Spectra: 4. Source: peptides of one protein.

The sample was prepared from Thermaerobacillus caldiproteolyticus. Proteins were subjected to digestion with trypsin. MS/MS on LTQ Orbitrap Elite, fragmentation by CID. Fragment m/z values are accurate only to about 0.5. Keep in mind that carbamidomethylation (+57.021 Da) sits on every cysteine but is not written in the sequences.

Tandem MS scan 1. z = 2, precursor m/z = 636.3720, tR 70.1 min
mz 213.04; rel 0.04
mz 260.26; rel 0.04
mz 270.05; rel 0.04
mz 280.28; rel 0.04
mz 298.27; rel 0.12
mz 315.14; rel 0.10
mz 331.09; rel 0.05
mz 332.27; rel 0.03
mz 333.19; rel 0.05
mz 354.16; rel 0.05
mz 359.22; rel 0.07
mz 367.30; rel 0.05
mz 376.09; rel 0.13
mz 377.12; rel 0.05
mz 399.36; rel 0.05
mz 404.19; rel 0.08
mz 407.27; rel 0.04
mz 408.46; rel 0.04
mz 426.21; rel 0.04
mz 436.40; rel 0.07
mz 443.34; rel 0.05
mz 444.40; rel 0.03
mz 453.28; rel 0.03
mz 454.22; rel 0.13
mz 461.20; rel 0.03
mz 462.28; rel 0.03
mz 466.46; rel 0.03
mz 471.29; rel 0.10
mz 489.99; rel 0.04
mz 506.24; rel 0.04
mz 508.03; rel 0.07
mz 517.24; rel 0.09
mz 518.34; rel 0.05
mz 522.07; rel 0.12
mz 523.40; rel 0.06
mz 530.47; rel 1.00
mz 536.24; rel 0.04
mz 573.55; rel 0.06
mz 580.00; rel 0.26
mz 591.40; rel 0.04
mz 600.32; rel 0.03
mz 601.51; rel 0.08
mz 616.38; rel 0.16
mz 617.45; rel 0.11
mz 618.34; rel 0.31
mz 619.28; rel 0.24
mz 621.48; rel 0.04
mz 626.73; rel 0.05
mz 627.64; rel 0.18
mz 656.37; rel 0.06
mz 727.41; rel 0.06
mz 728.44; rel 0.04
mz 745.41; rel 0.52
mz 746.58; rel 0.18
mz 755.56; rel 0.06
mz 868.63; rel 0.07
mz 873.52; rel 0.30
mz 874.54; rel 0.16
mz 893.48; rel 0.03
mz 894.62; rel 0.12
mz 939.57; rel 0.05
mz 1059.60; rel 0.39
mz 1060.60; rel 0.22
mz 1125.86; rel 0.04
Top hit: IVWKEVLAGEK [99%]
Peak labels:
333.19	y3+
404.19	y4+
517.24	y5+
616.38	y6+
745.41	y7+
873.52	y8+
1059.60	y9+
530.47	y9++
580.00	y10++
213.04	b2+
399.36	b3+
656.37	b5+
755.56	b6+
868.63	b7+
939.57	b8+
315.14	y3-H2O+
627.64	p-H2O++
746.58	y7+ 13C
874.54	y8+ 13C
1060.60	y9+ 13C

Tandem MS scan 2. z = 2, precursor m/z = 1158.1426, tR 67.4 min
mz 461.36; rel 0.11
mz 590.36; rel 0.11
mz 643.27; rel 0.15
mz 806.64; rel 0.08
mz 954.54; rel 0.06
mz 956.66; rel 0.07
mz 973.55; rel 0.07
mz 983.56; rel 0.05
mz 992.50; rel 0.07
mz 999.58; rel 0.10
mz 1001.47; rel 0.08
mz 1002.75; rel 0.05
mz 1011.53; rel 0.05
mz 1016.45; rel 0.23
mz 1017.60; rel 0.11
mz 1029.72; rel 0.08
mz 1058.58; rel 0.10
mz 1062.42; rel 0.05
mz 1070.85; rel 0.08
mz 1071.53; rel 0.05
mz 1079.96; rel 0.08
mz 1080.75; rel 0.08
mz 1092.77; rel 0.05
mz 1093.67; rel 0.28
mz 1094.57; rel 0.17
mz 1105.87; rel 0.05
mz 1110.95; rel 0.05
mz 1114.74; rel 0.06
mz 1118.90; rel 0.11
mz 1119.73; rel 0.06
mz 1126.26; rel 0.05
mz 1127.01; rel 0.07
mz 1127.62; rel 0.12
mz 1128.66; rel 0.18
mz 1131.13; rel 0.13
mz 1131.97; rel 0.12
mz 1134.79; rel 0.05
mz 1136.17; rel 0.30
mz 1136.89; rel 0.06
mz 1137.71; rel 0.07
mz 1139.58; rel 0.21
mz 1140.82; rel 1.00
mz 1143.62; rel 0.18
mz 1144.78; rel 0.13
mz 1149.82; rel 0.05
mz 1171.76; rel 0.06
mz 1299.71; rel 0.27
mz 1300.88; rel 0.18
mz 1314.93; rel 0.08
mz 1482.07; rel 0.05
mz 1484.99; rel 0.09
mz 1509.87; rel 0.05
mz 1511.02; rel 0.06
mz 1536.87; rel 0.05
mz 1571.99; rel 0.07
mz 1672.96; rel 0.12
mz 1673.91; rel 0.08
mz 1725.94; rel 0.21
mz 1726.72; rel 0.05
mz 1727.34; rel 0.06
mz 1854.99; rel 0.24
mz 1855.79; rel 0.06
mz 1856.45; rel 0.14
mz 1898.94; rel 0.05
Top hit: IRFPETSGIGIKPISEEGTKR [99%]
Peak labels:
461.36	y4+
590.36	y5+
1016.45	y9+
1314.93	y12+
1484.99	y14+
1571.99	y15+
1672.96	y16+
1898.94	y18+
643.27	b5+
1001.47	b9+
1058.58	b10+
1171.76	b11+
1299.71	b12+
1509.87	b14+
1725.94	b16+
1854.99	b17+
956.66	b18++
999.58	y9-NH3+
1127.62	y10-NH3+
983.56	b9-H2O+
973.55	a9+
1143.62	a11+
1017.60	y9+ 13C
1300.88	b12+ 13C
1673.91	y16+ 13C

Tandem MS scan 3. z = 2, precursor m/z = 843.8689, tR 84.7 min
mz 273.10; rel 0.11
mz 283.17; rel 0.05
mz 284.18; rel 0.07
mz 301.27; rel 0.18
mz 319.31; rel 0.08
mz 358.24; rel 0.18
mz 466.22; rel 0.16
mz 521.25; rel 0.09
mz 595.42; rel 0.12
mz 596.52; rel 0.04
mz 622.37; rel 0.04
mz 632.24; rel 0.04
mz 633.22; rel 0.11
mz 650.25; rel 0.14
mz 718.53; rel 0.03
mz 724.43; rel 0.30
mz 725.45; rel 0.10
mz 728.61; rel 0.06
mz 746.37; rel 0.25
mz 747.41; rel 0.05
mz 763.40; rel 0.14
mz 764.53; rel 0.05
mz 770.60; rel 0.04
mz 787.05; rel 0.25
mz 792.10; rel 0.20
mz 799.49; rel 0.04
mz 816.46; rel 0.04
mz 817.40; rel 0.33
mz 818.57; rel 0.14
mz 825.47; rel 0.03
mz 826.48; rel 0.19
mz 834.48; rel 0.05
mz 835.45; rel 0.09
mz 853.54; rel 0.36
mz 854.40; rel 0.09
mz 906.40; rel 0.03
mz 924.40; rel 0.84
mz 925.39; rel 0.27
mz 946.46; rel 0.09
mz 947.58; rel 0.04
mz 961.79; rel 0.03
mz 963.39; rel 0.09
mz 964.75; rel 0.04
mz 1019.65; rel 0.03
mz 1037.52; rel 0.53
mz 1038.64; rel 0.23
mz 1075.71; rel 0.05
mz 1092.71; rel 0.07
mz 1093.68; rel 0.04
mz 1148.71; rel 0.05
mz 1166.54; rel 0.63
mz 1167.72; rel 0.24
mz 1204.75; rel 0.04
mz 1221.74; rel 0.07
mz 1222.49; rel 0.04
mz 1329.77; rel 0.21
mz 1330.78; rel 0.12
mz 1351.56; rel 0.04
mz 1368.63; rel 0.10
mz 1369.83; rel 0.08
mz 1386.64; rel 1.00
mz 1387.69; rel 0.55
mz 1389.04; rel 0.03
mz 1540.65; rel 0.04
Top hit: NWGYELAEEEFGDK [99%]
Peak labels:
319.31	y3+
466.22	y4+
595.42	y5+
724.43	y6+
853.54	y7+
924.40	y8+
1037.52	y9+
1166.54	y10+
1329.77	y11+
1386.64	y12+
787.05	y13++
301.27	b2+
358.24	b3+
521.25	b4+
650.25	b5+
763.40	b6+
834.48	b7+
963.39	b8+
1092.71	b9+
1221.74	b10+
1368.63	b11+
1540.65	b13+
906.40	y8-H2O+
1019.65	y9-H2O+
1148.71	y10-H2O+
283.17	b2-H2O+
284.18	b2-NH3+
632.24	b5-H2O+
633.22	b5-NH3+
746.37	b6-NH3+
816.46	b7-H2O+
817.40	b7-NH3+
946.46	b8-NH3+
1351.56	b11-NH3+
273.10	a2+
622.37	a5+
596.52	y5+ 13C
725.45	y6+ 13C
747.41	b6-NH3+ 13C
764.53	b6+ 13C
818.57	b7-NH3+ 13C
854.40	y7+ 13C
925.39	y8+ 13C
947.58	b8-NH3+ 13C
1038.64	y9+ 13C
1093.68	b9+ 13C
1167.72	y10+ 13C
1330.78	y11+ 13C
1369.83	b11+ 13C
1387.69	y12+ 13C

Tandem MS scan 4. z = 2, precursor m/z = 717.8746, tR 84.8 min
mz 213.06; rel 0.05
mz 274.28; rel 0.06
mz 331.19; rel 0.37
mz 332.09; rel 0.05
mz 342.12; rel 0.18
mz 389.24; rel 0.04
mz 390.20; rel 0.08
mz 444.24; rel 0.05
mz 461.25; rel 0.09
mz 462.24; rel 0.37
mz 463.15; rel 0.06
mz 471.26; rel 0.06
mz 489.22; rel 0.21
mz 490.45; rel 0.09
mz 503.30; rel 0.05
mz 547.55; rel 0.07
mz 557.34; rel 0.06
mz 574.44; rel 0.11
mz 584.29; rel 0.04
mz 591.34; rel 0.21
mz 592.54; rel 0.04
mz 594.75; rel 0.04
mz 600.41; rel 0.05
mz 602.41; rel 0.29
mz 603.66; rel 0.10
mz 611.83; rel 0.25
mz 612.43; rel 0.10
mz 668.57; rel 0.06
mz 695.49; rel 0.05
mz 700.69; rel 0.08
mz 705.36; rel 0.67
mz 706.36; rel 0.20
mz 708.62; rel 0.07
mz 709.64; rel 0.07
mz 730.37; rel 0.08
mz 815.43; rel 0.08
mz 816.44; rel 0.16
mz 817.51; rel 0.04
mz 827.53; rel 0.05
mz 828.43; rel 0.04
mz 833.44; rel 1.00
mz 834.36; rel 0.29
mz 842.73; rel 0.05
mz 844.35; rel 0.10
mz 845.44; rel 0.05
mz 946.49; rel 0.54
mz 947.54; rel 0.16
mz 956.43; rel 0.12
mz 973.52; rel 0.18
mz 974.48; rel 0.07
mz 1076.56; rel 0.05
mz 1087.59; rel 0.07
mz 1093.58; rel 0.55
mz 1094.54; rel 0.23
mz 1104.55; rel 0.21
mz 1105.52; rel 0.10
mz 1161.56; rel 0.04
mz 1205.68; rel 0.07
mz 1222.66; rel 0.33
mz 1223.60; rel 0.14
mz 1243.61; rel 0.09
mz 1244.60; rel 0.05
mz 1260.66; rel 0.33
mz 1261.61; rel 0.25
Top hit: VIEFLQNEMGVR [99%]
Peak labels:
274.28	y2+
331.19	y3+
462.24	y4+
591.34	y5+
705.36	y6+
833.44	y7+
946.49	y8+
1093.58	y9+
1222.66	y10+
611.83	y10++
668.57	y11++
213.06	b2+
342.12	b3+
489.22	b4+
602.41	b5+
730.37	b6+
844.35	b7+
973.52	b8+
1104.55	b9+
1161.56	b10+
1260.66	b11+
444.24	y4-H2O+
815.43	y7-H2O+
1205.68	y10-NH3+
471.26	b4-H2O+
584.29	b5-H2O+
827.53	b7-NH3+
956.43	b8-NH3+
1087.59	b9-NH3+
1243.61	b11-NH3+
461.25	a4+
574.44	a5+
816.44	a7+ or y7-NH3+
463.15	y4+ 13C
706.36	y6+ 13C
834.36	y7+ 13C
845.44	b7+ 13C
947.54	y8+ 13C
974.48	b8+ 13C
1094.54	y9+ 13C
1105.52	b9+ 13C
1223.60	y10+ 13C
1244.60	b11-NH3+ 13C
1261.61	b11+ 13C

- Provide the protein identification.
  Isocitrate dehydrogenase [NADP] (HNR31_000536, A0A7V9Z4B3).

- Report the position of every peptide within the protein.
  IVWKEVLAGEK (56-66), VIEFLQNEMGVR (166-177), IRFPETSGIGIKPISEEGTKR (179-199), NWGYELAEEEFGDK (234-247).

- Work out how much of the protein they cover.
  They cover 14% of the protein, 58 of its 424 residues.